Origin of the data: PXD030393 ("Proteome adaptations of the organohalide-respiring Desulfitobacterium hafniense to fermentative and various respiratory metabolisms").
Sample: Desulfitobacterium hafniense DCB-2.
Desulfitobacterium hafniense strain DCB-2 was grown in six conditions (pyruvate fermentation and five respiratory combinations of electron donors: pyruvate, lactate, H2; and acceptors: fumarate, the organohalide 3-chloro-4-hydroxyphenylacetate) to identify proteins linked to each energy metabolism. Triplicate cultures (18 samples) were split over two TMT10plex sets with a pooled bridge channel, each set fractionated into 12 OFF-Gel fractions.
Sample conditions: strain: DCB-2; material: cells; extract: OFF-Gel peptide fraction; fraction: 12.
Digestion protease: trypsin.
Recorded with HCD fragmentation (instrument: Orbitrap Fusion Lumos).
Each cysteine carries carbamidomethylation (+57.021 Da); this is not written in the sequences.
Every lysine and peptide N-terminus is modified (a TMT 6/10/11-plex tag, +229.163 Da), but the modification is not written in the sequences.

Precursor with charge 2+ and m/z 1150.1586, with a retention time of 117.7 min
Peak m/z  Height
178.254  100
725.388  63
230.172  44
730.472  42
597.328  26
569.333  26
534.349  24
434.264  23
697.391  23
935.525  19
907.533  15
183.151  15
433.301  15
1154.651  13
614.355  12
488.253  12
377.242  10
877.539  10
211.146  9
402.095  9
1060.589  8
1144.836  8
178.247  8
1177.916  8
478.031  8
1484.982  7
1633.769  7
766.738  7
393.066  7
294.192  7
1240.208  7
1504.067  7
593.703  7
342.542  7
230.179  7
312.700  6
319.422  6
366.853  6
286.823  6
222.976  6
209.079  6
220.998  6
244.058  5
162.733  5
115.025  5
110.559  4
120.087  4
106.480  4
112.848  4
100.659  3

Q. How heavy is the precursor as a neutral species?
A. 2298.303 Da, the result of (m/z minus 1.00728) times 2.

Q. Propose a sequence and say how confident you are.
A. FGYQPIPIYNFPVTGK (prob. 0.99)

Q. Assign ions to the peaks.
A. 230.17 is tag ion | 377.24 is b1 | 433.30 is y2 | 434.26 is b2 | 488.25 is PIYN internal | 534.35 is y3 | 569.33 is a3 | 597.33 is b3 | 697.39 is a4 | 725.39 is b4 | 730.47 is y5 | 877.54 is y6 | 907.53 is a6 | 935.53 is b6 | 1154.65 is y8